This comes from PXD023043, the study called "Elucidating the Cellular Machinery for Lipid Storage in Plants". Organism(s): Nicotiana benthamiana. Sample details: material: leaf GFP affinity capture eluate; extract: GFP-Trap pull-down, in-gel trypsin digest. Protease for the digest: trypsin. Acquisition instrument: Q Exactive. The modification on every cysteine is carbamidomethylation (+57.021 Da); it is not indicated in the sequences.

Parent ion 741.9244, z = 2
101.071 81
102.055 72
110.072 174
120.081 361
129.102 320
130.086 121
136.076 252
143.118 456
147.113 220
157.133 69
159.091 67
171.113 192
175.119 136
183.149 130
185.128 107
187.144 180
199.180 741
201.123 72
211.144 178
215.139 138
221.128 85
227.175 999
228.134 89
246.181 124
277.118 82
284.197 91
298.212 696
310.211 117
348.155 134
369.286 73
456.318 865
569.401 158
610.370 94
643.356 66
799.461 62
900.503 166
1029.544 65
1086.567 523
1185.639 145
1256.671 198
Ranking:
* ILAVGETDDIPLVK (confidence 0.50)
* LLAVGETDDIPLVK (confidence 0.50)
I/L variants: identical fragment masses.
Neutral mass: 1481.834 Da
Peaks accounted for, assuming the first: immonium E (102.06), y1-H2O (129.10), y1-NH3 (130.09), int(AV-CO) (143.12), y1 (147.11), int(LA-CO) (157.13), int(AV) (171.11), int(IP-CO) (183.15), int(LA) (185.13), a2 (199.18), int(IP) (211.14), b2 (227.18), int(AVG) (228.13), y2 (246.18), int(LAV) (284.20), b3 (298.21), int(PLV) (310.21), y4 (456.32), y5 (569.40), y7 (799.46), y8 (900.50), y9 (1029.54), y10 (1086.57), y11 (1185.64), y12 (1256.67)